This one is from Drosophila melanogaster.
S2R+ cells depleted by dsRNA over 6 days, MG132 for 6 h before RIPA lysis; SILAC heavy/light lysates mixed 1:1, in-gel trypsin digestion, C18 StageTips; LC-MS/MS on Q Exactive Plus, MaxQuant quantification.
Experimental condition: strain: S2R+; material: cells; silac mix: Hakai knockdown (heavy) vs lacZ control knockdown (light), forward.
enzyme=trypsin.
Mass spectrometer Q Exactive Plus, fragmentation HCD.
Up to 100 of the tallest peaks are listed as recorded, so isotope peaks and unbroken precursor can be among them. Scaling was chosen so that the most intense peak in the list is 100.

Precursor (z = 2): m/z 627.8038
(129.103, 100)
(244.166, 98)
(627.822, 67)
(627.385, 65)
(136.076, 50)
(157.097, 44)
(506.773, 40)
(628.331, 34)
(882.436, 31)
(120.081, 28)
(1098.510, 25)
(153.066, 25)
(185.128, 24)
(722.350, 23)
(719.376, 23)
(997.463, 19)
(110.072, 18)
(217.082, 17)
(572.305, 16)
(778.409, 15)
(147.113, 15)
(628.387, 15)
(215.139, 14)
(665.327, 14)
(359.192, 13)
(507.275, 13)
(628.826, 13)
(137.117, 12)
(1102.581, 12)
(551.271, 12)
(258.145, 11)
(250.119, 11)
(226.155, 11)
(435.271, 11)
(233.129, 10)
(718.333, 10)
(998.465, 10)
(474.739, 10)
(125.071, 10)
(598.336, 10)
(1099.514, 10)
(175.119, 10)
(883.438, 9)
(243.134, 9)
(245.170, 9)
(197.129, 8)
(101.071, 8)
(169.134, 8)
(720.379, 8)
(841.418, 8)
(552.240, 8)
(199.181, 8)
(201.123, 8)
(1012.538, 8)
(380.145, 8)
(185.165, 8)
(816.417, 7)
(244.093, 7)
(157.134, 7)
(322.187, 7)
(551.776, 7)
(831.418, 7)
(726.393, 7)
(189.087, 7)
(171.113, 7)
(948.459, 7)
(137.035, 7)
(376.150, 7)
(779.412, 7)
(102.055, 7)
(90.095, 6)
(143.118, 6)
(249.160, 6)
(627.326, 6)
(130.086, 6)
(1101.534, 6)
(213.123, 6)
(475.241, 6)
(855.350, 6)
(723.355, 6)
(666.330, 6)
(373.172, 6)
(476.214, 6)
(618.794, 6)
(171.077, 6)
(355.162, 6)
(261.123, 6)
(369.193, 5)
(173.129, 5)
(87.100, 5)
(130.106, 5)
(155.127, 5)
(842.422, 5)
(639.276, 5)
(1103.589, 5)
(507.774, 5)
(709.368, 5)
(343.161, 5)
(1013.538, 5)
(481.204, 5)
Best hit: GVTDYFNVDPK [99%]
Elemental formula: C57H83N13O19 | Matched intensity: 44% | Backbone bonds with an ion: 8 of 10 | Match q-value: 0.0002 | Source protein: serine C-palmitoyltransferase (lace, Q9U912) | Position in protein: 404-414 | Taxon: Drosophila melanogaster | Measured neutral mass: 1253.593 Da | Residues whose order the peaks leave open: G1-V2, N7-V8
Peak labels: y(1) 147.113; y(2) 244.166; y(3) 359.192; y(5) 572.305; y(6) 719.376; y(7) 882.436; y(8) 997.463; y(9) 1098.510; b(2) 157.097; b(3) 258.145; b(4) 373.172; y(1)-NH3 130.086; y(2)-H2O 226.155; b(4)-H2O 355.162; a(2) 129.103; precursor-H2O²⁺ 618.794; internal VT-CO 173.129; internal TD-CO 189.087; internal VT 201.123; internal TD 217.082; internal TDY 380.145; internal FNVD 476.214; imm F 120.081; imm Y 136.076; a(2)+i 130.106; y(2)+i 245.170; y(6)+i 720.379; y(7)+i 883.438; y(8)+i 998.465; y(9)+i 1099.514